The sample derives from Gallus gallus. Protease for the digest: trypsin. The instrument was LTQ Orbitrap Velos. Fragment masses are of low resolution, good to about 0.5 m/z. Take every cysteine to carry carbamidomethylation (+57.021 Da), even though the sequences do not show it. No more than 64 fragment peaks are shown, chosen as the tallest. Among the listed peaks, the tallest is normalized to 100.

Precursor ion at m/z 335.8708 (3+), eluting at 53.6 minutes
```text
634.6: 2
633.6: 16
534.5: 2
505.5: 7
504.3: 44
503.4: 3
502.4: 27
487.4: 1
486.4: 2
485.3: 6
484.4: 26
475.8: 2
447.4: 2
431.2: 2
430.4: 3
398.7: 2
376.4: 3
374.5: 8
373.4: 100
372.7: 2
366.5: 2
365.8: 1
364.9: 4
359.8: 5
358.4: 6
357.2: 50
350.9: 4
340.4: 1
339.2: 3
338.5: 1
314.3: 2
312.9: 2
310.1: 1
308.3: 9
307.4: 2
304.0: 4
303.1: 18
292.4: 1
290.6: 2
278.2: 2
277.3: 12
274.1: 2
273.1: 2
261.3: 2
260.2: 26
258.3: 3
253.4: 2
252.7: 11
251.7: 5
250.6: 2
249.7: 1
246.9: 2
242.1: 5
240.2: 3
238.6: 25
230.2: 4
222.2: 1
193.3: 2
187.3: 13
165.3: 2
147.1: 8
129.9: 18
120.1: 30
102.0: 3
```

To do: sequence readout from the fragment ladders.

Given a precursor m/z of 335.8708 and a charge of 3+, the neutral mass equals 1004.591 Da.

The y-ion series, read from the C-terminus, with a start of 19.018 (water plus a proton):
y1 147.1: +128.1 = K/Q
y2 260.2: +113.1 = L/I
y3 373.4: +113.2 = L/I
y4 502.4: +129.0 = E
Between the last y ion and the whole peptide (MH+): 503.2 = a stretch of undetermined residues

b-ion series, N-terminus onward, starting at 1.007 (a proton):
b 357.2: +356.2 = a stretch of undetermined residues
b 504.3: +147.1 = F

The steps fix {356.2}FELL(K/Q), where a mass stands for residues that they leave open. Read L as L or I.

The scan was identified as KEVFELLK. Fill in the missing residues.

356.2 = KEV (calculated 356.206)
The peptide's calculated mass is 1004.591 Da.

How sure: very strong, 99%
Assigned peaks: 120.1 is Imm-F; 129.9 is b2²⁺; 147.1 is y1; 187.3 is y3²⁺; 230.2 is a2; 240.2 is b2-H2O; 251.7 is y4²⁺; 252.7 is b4²⁺; 260.2 is y2; 308.3 is b5-H2O²⁺; 357.2 is b3; 358.4 is b3+i; 373.4 is y3; 374.5 is y3+i; 484.4 is y4-H2O; 502.4 is y4; 503.4 is y4+i; 504.3 is b4; 505.5 is b4+i